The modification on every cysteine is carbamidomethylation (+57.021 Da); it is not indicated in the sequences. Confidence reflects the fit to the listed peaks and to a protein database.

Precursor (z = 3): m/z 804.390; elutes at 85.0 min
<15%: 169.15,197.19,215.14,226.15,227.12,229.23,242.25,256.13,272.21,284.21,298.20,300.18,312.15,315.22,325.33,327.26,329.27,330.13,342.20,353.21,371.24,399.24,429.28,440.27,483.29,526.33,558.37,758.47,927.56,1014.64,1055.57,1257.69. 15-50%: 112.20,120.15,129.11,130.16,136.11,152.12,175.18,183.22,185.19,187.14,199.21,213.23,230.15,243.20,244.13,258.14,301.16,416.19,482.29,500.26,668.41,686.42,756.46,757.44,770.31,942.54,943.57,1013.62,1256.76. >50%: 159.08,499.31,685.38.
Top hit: DNADPSGLGNTLGWAWAWPLNR
Certainty: 0.99
Modifications: none
Theoretical neutral mass: 2410.1454 Da
Intensity explained: 49%
Backbone bonds with an ion: 11 of 21
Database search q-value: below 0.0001
From protein: Formate dehydrogenase-O major subunit (fdoG, P32176)
Residues: 755-776
Taxon: Escherichia coli
Residues the ladder does not order: D1-N2, P5-L8, G9-L12, G13-W14, P19-N21
Peak labels:
159.08: imm W
175.18: y_1
230.15: b_2
272.21: y_2-NH3
301.16: b_3
416.19: b_4
482.29: y_4-NH3
499.31: y_4
500.26: y_4 M+1
668.41: y_5-NH3
685.38: y_5
686.42: y_5 M+1
756.46: y_6
757.44: y_6 M+1
770.31: b_8
942.54: y_7
943.57: y_7 M+1
1013.62: y_8
1014.64: y_8 M+1
1256.76: y_10
1257.69: y_10 M+1

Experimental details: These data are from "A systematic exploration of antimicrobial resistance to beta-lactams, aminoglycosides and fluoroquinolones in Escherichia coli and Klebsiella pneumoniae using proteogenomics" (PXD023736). The biological source of the sample is Escherichia coli. Sample details: material: cell pellet; medium: Mueller-Hinton II broth; time: overnight culture. Peptides were produced with trypsin as the protease. Note that the data were acquired on Orbitrap Fusion Lumos with HCD fragmentation. Fragment m/z values are accurate only to about 0.5.